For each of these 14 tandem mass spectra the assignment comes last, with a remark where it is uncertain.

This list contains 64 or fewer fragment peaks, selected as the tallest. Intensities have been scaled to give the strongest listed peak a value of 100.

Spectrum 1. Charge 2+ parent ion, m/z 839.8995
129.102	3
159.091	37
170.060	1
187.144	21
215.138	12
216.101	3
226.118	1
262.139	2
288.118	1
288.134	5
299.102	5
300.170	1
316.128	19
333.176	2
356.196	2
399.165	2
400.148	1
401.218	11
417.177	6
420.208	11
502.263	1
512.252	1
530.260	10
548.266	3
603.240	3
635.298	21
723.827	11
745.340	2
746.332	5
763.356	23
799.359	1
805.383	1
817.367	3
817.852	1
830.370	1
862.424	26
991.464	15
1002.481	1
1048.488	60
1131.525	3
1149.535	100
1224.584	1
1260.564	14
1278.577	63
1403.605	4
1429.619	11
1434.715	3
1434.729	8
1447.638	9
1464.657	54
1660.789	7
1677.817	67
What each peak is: 262.139 [y2 +S(fo)K], 333.176 [y3 +A], 420.208 [y4 +S], 548.266 [y5 +Q], 635.298 [y6 +S], 763.356 [y7 +Q], 862.424 [y8 +V], 991.464 [y9 +E], 1048.488 [y10 +G], 1149.535 [y11 +T], 1278.577 [y12 +E], 1464.657 [y13 +W], 215.138 [b2 +TL], 401.218 [b3 +W], 530.260 [b4 +E], 817.367 [b7 +TGE], 1131.525 [b10 +VQS], 129.102 [y1-H2O], 745.340 [y7-H2O], 746.332 [y7-NH3], 1260.564 [y12-H2O], 1447.638 [y13-NH3], 723.827 [y13-H2O²⁺], 512.252 [b4-H2O], 799.359 [b7-H2O], 187.144 [a2], 502.263 [a4], 288.118 [internal-ETG], 288.134 [internal-WE-CO], 300.170 [internal-LW], 316.128 [internal-WE], 399.165 [internal-WET-H2O], 417.177 [internal-WET], 159.091 [imm(W)]
Call: TLWETGEVQSQSAS(fo)K
ID confidence: very likely
Elemental formula: C71H111N19O28
Bonds covered: 12 of 14
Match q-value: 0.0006
Measured neutral mass: 1677.784 Da

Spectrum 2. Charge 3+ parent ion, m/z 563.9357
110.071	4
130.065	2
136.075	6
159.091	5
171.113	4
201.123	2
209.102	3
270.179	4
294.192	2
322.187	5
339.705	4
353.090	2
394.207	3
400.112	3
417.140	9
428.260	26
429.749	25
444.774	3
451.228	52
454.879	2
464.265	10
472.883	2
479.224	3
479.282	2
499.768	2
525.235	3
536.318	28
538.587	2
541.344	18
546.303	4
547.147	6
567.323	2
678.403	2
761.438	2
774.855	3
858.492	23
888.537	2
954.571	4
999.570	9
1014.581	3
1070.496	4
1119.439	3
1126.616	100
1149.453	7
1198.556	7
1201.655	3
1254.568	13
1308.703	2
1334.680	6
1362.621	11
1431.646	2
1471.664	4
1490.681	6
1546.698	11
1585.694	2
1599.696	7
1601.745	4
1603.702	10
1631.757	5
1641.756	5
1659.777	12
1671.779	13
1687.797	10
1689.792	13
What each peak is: 428.260 [y4], 541.344 [y5 +L], 678.403 [y6 +H], 339.705 [y6²⁺], 888.537 [y8 +PI], 444.774 [y8²⁺], 1070.496 [y9 +E(fe)], 1198.556 [y10 +Q], 201.123 [b2 +LS], 1149.453 [b9], 1471.664 [y12-H2O], 1689.792 [p], 110.071 [imm(H)], 136.075 [imm(Y)]
Call: LSQYQEPIHLPGVR plus an iron(III) ion in place of three protons (+52.911 Da), site not determined
ID confidence: very likely
Measured neutral mass: 1688.785 Da

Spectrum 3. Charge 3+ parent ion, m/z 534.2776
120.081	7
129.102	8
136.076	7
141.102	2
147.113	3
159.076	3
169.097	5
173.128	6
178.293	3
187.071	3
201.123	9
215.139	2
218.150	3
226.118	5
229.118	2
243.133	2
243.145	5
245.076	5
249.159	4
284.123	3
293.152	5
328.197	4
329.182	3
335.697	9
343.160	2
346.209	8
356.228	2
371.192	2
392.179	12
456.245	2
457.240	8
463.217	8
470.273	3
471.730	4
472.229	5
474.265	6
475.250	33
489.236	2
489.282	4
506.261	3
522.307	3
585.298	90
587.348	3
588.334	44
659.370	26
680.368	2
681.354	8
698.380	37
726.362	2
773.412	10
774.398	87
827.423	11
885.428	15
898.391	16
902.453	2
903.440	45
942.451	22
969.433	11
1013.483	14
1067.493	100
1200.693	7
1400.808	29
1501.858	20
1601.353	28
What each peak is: 147.113 [y1 +K], 218.150 [y2 +A], 346.209 [y3 +Q], 475.250 [y4 +Q(deam)], 588.334 [y5 +L], 659.370 [y6 +A], 774.398 [y7 +D], 903.440 [y8 +E], 243.145 [b2 +NK], 356.228 [b3 +L], 470.273 [b4 +N], 585.298 [b5 +D], 293.152 [b5²⁺], 698.380 [b6 +L], 827.423 [b7 +E], 942.451 [b8 +D], 471.730 [b8²⁺], 1013.483 [b9 +A], 129.102 [y1-H2O], 201.123 [y2-NH3], 328.197 [y3-H2O], 329.182 [y3-NH3], 457.240 [y4-H2O], 885.428 [y8-H2O], 226.118 [b2-NH3], 680.368 [b6-H2O], 681.354 [b6-NH3], 463.217 [b8-NH3²⁺], 159.076 [internal-DA-CO], 187.071 [internal-DA], 215.139 [internal-LE-CO], 229.118 [internal-DL], 243.133 [internal-LE], 245.076 [internal-ED], 343.160 [internal-LND], 371.192 [internal-LQ(deam)Q], 456.245 [internal-LNDL], 472.229 [b8²⁺ isotope]
Call: NKLNDLEDALQ(deam)QAK
ID confidence: near certain
Elemental formula: C67H113N19O26
Bonds covered: 12 of 13
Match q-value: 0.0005
Measured neutral mass: 1599.811 Da

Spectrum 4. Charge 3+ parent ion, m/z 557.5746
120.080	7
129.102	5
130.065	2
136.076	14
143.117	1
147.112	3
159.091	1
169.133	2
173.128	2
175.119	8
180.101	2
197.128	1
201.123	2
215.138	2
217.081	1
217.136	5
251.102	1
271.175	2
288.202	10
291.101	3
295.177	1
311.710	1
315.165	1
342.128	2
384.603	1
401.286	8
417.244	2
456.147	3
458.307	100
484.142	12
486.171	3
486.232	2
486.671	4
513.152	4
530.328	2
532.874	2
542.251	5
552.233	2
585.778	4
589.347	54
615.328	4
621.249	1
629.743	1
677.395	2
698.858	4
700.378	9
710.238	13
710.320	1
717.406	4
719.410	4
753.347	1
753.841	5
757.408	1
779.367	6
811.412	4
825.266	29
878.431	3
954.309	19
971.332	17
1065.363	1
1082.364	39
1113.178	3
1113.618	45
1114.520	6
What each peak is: 175.119 [y1 +R], 288.202 [y2 +L], 401.286 [y3 +L], 458.307 [y4 +G], 589.347 [y5 +M], 295.177 [y5²⁺], 717.406 [y6 +Q], 710.238 [b6], 825.266 [b7 +D], 954.309 [b8 +E], 1082.364 [b9 +Q], 271.175 [y2-NH3], 700.378 [y6-NH3], 197.128 [b2-CH4SO]
Call: IM(ox)GIPEDEQMGLLR and an iron(III) ion in place of three protons (+52.911 Da), position not fixed by the fragments
ID confidence: likely
Runners-up: IMGIP(ox)EDEQMGLLR + an iron(III) ion in place of three protons (+52.911 Da) (site open), long shot
The doubt is over which residue is modified.
Measured neutral mass: 1669.702 Da

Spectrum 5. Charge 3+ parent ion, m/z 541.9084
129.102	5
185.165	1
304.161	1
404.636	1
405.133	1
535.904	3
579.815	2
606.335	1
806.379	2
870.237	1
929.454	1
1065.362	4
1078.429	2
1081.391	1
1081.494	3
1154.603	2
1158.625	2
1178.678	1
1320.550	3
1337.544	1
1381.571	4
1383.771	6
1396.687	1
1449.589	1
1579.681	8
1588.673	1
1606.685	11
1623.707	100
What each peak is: 304.161 [y2 +ER], 1381.571 [y11], 1078.429 [b9], 1320.550 [b11 +LE], 1449.589 [b12 +E], 535.904 [p-H2O³⁺], 1623.707 [p]
Call: NKHEAMITDLEER, carrying a calcium ion in place of two protons (+37.947 Da) at an undetermined site
ID confidence: toss-up
Measured neutral mass: 1622.703 Da

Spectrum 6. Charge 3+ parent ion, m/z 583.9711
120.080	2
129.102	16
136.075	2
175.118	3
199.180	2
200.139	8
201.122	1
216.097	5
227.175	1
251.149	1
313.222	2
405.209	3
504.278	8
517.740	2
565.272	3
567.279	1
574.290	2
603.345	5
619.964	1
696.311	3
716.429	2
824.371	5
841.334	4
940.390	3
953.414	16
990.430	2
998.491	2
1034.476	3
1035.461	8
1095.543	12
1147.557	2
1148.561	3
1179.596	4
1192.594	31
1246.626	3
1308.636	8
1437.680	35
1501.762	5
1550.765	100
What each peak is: 175.118 [y1 +R], 405.209 [y3 +TE], 504.278 [y4 +V], 603.345 [y5 +V], 716.429 [y6 +L], 1179.596 [y11], 1308.636 [y12 +E], 1437.680 [y13 +E], 1550.765 [y14 +I], 200.139 [b2 +AK], 313.222 [b3 +I], 1034.476 [b10], 517.740 [b10²⁺], 1147.557 [b11 +L], 1246.626 [b12 +V], 565.272 [b11-H2O²⁺], 201.122 [internal-VT], 1148.561 [b11 isotope]
Call: AKIEESPGAELVVTER + a sodium ion in place of a proton (+21.982 Da) (site open)
ID confidence: very likely
Measured neutral mass: 1748.891 Da

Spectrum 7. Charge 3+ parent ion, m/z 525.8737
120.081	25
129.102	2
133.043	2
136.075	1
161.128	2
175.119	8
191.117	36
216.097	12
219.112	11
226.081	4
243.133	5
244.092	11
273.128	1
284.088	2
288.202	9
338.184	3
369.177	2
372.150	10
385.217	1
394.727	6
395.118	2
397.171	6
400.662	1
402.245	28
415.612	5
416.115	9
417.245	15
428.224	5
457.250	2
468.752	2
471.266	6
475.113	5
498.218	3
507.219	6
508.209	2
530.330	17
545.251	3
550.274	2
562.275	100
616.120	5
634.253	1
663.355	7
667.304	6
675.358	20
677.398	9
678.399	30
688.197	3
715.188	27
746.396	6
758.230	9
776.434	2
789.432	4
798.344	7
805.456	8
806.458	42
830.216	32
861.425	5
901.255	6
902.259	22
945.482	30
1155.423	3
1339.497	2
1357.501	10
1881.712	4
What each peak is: 175.119 [y1 +R], 288.202 [y2 +L], 402.245 [y3 +N], 562.275 [y4 +C(cam)], 675.358 [y5 +L], 338.184 [y5²⁺], 746.396 [y6 +A], 861.425 [y7 +D], 1357.501 [y11], 219.112 [b2 +AF], 616.120 [b5 +DND(fe)], 715.188 [b6 +V], 830.216 [b7 +D], 901.255 [b8 +A], 385.217 [y3-NH3], 545.251 [y4-NH3], 273.128 [y4-NH3²⁺], 1339.497 [y11-H2O], 191.117 [a2], 120.081 [imm(F)], 133.043 [imm(C(cam))]
Call: AFDNDVDALC(cam)NLR plus an iron(III) ion in place of three protons (+52.911 Da), site not determined
ID confidence: very likely
Measured neutral mass: 1574.599 Da

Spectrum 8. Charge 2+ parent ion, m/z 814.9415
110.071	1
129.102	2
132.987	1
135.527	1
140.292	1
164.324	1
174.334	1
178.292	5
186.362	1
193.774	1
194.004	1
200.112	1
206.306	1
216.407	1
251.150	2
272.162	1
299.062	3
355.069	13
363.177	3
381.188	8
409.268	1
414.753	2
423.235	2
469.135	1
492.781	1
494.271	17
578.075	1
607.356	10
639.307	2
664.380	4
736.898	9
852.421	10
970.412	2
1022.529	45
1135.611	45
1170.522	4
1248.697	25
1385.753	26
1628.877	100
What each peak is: 423.235 [y3 +FTR], 639.307 [y5 +TD], 852.421 [y7 +NV], 1022.529 [y9 +GI], 1135.611 [y10 +L], 1248.697 [y11 +L], 1385.753 [y12 +H], 736.898 [y13²⁺ +S], 381.188 [b3 +(cam)-VSH], 494.271 [b4 +L], 607.356 [b5 +L], 664.380 [b6 +G], 363.177 [b3-H2O], 129.102 [a1], 1628.877 [p], 251.150 [internal-HL], 110.071 [imm(H)]
Call: (cam)-VSHLLGINVTDFTR
ID confidence: likely
Measured neutral mass: 1627.868 Da

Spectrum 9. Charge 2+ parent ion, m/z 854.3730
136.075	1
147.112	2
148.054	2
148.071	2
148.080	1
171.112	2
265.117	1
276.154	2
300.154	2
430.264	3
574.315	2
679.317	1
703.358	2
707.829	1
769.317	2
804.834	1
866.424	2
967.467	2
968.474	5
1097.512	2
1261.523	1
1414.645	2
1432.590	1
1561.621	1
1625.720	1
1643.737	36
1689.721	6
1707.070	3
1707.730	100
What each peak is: 147.112 [y1 +K], 276.154 [y2 +E], 1261.523 [y10], 769.317 [y12²⁺ +EF], 804.834 [y13²⁺ +A], 171.112 [b2 +VA], 300.154 [b3 +E], 1432.590 [b12], 1561.621 [b13 +E], 1707.730 [p]
Call: VAEFTTNLM(ox)EEEEK with a sodium ion in place of a proton (+21.982 Da) (unlocalised)
ID confidence: toss-up
Measured neutral mass: 1706.731 Da

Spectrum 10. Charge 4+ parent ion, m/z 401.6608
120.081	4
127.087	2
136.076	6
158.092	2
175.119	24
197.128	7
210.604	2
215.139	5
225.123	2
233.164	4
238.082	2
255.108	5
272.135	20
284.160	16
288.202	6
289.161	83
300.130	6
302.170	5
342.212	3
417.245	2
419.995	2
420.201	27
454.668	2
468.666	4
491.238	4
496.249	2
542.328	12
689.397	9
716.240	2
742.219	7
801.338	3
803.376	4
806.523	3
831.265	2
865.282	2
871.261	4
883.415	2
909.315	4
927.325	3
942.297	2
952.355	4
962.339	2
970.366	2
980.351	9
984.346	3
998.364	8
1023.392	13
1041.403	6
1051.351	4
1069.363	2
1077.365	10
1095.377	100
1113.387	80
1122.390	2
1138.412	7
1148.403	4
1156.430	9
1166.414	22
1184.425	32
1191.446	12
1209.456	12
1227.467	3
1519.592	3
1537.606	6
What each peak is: 175.119 [y1 +R], 289.161 [y2 +N], 420.201 [y3 +M], 210.604 [y3²⁺], 491.238 [y4 +A], 927.325 [b8], 998.364 [b9 +A], 1113.387 [b10 +D], 1184.425 [b11 +A], 158.092 [y1-NH3], 272.135 [y2-NH3], 225.123 [b2-H2O], 909.315 [b8-H2O], 980.351 [b9-H2O], 1095.377 [b10-H2O], 1166.414 [b11-H2O], 215.139 [a2], 970.366 [a9], 1156.430 [a11]
Call: ELEDATETADAMNR + a calcium ion in place of two protons (+37.947 Da) (site open)
ID confidence: toss-up
Measured neutral mass: 1602.614 Da

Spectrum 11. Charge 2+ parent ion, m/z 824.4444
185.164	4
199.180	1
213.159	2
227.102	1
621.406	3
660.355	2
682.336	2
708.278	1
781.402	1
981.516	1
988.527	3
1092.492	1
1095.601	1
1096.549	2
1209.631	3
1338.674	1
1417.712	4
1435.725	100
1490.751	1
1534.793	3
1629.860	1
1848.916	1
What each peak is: no ion series assigned
Call: unknown
Measured neutral mass: 1646.874 Da

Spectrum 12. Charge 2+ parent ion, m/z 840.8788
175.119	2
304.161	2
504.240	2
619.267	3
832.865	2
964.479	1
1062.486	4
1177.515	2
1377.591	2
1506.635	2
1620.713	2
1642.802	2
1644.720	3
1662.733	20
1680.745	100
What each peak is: 175.119 [y1 +R], 304.161 [y2 +E], 504.240 [y4 +AE], 619.267 [y5 +D], 1062.486 [b9], 1177.515 [b10 +D], 1377.591 [b12 +AE], 1506.635 [b13 +E], 1680.745 [p]
Call: IQVLQQQADDAEER and a calcium ion in place of two protons (+37.947 Da), position not fixed by the fragments
ID confidence: toss-up
Runners-up: MSQVMREWEEAER, long shot
Different peptides fit this precursor.
Measured neutral mass: 1679.743 Da

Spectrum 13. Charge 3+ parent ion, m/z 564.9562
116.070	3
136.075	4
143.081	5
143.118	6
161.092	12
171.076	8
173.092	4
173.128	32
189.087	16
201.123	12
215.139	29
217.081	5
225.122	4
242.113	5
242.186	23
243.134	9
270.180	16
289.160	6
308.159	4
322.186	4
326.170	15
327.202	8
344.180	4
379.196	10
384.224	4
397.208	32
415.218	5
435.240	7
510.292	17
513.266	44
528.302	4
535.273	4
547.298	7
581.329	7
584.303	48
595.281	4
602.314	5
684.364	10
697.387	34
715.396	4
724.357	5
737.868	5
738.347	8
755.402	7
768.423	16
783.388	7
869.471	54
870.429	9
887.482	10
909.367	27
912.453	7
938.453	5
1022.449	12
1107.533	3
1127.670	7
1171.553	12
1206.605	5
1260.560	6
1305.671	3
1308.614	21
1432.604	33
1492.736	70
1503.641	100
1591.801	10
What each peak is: 684.364 [y6], 755.402 [y7 +A], 870.429 [y8 +D], 1171.553 [y11 +SDV], 1308.614 [y12 +H], 1492.736 [y14 +AI], 1591.801 [y15 +V], 201.123 [b2 +TV], 724.357 [b7], 938.453 [b9 +VD], 737.868 [y14-H2O²⁺], 173.128 [a2], 322.186 [internal-AIH]
Call: TVAIHSDVDASSVHVK(fo)
ID confidence: long shot
Runners-up: TVAIHSDVDAS(fo)SVHVK, long shot; TVAIHSDVDASS(fo)VHVK, long shot
The doubt is over which residue is modified.
Measured neutral mass: 1691.847 Da

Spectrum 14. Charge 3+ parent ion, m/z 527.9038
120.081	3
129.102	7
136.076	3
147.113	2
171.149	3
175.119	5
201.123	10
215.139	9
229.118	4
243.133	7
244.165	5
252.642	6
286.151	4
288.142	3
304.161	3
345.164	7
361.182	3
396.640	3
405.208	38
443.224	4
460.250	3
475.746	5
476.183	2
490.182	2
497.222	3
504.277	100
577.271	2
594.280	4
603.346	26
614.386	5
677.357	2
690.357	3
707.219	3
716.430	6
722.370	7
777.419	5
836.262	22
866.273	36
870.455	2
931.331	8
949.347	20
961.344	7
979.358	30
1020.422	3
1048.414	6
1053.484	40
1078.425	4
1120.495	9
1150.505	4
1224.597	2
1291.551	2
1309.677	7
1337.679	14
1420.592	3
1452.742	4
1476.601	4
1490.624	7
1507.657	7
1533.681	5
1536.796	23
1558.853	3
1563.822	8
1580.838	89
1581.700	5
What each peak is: 175.119 [y1 +R], 304.161 [y2 +E], 405.208 [y3 +T], 504.277 [y4 +V], 252.642 [y4²⁺], 603.346 [y5 +V], 716.430 [y6 +L], 243.133 [b2 +IE], 866.273 [b8], 979.358 [b9 +L], 1078.425 [b10 +V], 286.151 [y2-H2O], 961.344 [b9-H2O], 215.139 [a2], 1581.700 [p], 201.123 [internal-VT]
Call: IEESPGAELVVTER and an iron(III) ion in place of three protons (+52.911 Da), position not fixed by the fragments
ID confidence: very likely
Measured neutral mass: 1580.690 Da

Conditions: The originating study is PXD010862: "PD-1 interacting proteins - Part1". The sample comes from Mus musculus. Short-term expanded CD4+ T cells were lysed in n-dodecyl-β-maltoside buffer. Affinity purification was on Strep-Tactin beads with D-biotin elution, then tryptic digestion. Analysis was on an Orbitrap Fusion Lumos using DDA HCD for the spectral library and SWATH-MS for quantification. For digestion, trypsin was used. The mass spectrometer was Orbitrap Fusion Lumos. The peak lists were processed by MaxQuant, which moves fragments of known charge to their 1+ m/z.